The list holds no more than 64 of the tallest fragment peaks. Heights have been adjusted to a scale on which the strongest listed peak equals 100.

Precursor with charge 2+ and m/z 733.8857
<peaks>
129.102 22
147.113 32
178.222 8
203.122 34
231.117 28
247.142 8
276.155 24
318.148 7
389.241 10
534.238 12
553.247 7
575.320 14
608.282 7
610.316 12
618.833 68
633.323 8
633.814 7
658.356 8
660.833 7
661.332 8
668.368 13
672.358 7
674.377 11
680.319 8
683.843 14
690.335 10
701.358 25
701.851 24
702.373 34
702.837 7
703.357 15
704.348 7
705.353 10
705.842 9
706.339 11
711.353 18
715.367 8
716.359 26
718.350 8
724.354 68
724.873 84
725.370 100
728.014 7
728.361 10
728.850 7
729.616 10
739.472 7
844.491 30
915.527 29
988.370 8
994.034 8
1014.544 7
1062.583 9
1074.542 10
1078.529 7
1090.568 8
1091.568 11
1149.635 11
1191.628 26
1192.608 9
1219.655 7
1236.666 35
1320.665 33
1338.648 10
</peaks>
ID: MVSSFAGIREIEK (0.99)
PTMs: none
Backbone bonds with an ion: 11 of 12
Precursor neutral mass: 1465.757 Da
Fragment ions:
y1 +K	147.113
y2 +E	276.155
y3 +I	389.241
y5 +RE	674.377
y7 +GI	844.491
y8 +A	915.527
y9 +F	1062.583
y10 +S	1149.635
y10 2+	575.320
y11 +S	1236.666
y11 2+	618.833
y12 2+ +V	668.368
b2 +MV	231.117
b3 +S	318.148
b7	680.319
b10 +IRE	1078.529
b11 +I	1191.628
b12 +E	1320.665
b12 2+	660.833
y1-H2O	129.102
y11-NH3	1219.655
y11-NH3 2+	610.316
b5-H2O	534.238
a2	203.122
prec-H2O 2+	724.873
prec-NH3 2+	725.370
b12 2+ isotope	661.332

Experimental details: Sample conditions: run type: standard. The data were collected using HCD fragmentation. The peptides are synthetic standards.